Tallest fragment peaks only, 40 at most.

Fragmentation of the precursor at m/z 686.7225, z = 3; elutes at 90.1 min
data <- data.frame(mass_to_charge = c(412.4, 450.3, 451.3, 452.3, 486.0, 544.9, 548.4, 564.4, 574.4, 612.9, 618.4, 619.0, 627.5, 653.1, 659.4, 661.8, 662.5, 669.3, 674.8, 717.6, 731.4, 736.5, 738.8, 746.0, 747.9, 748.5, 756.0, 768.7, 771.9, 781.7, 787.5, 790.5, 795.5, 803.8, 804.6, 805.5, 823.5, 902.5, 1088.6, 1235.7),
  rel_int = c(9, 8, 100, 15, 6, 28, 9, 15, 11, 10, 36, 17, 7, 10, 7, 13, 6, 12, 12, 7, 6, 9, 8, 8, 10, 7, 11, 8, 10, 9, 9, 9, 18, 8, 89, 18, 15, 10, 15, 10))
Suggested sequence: (+304.21)-IQIQDWFSN(+0.98)GIK(+304.21) (confidence 95%)
Modified residues: a TMTpro tag on the N-terminus, deamidation on N9 and a TMTpro tag on K12
Theoretical neutral mass: 2057.1443 Da
Cleavages seen: 8 of 11
Source protein: E3 ubiquitin-protein ligase MYCBP2 (MYCBP2, O75592)
Location: 335-346
Species: Homo sapiens
Order not shown by the fragments: I1-I3, N9-G10
Ions assigned: y5++ = 412.4, y1 = 451.3, y1 M+1 = 452.3, y6++ = 486.0, b6++ = 544.9, y2 = 564.4, b7++ = 618.4, y8-H2O++ = 627.5, b8-H2O++ = 653.1, b3 = 659.4, b8++ = 661.8, y4 = 736.5, b10-H2O++ = 738.8, b10++ or y10-H2O++ = 747.9, b4 = 787.5, b11-H2O++ = 795.5, b11++ = 804.6, y5 = 823.5, b5 = 902.5, b6 = 1088.6, b7 = 1235.7

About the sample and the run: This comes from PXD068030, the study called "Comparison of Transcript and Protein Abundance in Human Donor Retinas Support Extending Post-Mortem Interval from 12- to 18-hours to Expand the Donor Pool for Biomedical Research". Origin (species): Homo sapiens. Digestion protease: trypsin. Fragmentation was carried out by CID, with Orbitrap Eclipse as the instrument. Fragment tolerance: 0.5 m/z.